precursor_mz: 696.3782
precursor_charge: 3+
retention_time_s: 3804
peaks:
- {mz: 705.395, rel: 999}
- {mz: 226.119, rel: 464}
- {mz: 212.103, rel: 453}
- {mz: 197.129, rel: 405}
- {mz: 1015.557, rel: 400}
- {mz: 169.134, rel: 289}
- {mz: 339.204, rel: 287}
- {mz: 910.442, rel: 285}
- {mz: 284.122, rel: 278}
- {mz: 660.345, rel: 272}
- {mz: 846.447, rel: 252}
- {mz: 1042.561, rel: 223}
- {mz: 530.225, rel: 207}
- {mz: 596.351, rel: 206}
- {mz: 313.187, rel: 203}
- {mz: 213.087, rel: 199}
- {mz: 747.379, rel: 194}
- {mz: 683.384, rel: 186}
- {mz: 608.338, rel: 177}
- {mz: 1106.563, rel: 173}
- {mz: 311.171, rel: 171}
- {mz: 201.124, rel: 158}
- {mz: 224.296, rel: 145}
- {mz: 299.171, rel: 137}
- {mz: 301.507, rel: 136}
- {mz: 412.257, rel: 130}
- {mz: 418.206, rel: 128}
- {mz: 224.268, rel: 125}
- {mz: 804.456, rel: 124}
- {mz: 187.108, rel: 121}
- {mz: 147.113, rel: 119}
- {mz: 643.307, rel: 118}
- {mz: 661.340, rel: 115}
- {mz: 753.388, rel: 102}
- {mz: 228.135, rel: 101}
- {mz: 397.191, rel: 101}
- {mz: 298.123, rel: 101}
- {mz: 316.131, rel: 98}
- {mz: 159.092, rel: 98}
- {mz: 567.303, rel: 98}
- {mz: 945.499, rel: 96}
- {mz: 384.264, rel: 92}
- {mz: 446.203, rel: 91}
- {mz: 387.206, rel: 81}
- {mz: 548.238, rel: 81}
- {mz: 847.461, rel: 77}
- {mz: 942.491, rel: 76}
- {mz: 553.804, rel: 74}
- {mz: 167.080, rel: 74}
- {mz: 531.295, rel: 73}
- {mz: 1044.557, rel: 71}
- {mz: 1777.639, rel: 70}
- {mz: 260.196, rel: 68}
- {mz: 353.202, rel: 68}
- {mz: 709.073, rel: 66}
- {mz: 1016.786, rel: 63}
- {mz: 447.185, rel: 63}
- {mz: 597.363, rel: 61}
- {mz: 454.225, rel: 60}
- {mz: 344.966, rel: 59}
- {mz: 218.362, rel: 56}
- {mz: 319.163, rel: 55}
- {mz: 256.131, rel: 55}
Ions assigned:
- y1, 147.113
- y2, 260.196
- internal PDA, 284.122
- internal PNV, 311.171
- b4, 313.187
- y7++, 353.202
- a5, 384.264
- b5, 412.257
- internal PGSGF, 446.203
- internal PDAY, 447.185
- internal PDAYT, 548.238
- y6, 608.338
- y7, 705.395
- y8, 804.456
- y10, 1015.557
Sequences that fit:
- AAIGVPDAYTLPNVPGSGFLK, probability 90%
PTMs: none | Theoretical neutral mass: 2086.1099 Da | Precursor mass error: +1.4 ppm | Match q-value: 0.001 | Taxon: Streptomyces peucetius | Measured neutral mass: 2086.113 Da | Residues whose order the peaks leave open: A1-G4, P6-L11, P12-N13, G16-F19
Probable co-eluting peptide: DLPQLPMSVPVYSPIM(+15.99)QR (3+), giving y5 660.345, y6 747.379, y7 910.442, y9 1106.563

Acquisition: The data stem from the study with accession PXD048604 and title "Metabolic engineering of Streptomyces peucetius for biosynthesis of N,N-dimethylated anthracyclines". This one is from Streptomyces peucetius subsp. caesius. Digest: trypsin. Instrument: Q Exactive HF; fragmentation: HCD.